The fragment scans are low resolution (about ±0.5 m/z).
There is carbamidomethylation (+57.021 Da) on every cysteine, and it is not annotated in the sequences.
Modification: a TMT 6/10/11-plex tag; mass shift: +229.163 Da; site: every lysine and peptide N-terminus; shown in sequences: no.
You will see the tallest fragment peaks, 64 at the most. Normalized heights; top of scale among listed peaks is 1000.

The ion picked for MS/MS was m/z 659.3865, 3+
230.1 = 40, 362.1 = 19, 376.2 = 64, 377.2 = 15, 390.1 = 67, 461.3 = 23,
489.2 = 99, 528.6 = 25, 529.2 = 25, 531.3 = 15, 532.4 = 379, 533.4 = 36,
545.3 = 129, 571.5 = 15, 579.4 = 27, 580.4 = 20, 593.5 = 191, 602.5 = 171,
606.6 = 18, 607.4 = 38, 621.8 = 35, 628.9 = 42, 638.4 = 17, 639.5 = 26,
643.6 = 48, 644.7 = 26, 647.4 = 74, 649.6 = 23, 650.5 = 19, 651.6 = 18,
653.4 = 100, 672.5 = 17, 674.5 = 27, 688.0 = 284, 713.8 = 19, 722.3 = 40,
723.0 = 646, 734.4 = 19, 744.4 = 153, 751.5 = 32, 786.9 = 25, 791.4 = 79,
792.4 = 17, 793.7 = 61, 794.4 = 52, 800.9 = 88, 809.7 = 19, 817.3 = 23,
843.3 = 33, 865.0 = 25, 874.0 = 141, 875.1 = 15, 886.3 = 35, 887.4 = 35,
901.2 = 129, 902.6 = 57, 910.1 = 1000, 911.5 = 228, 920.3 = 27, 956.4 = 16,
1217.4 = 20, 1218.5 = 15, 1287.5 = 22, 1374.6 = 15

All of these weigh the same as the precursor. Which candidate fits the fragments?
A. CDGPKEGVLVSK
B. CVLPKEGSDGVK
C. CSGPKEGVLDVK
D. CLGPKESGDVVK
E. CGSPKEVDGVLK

Which one? B, CVLPKEGSDGVK. Matches among the b and y ions: 5 for A, 20 for B, 6 for C, 7 for D and 7 for E.

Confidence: confident
Annotation:
y1 376.2
y3 532.4
y4 647.4
y5 734.4
y6 791.4
y8++ 639.5
y9++ 688.0
y10++ 744.4
y11++ 794.4
b1 390.1
b2 489.2
b3 602.5
b6++ 593.5
b7++ 621.8
b9++ 723.0
b10++ 751.5
b11++ 800.9
precursor-H2O+++ 653.4
y1 isotope 377.2
y3 isotope 533.4
y6 isotope 792.4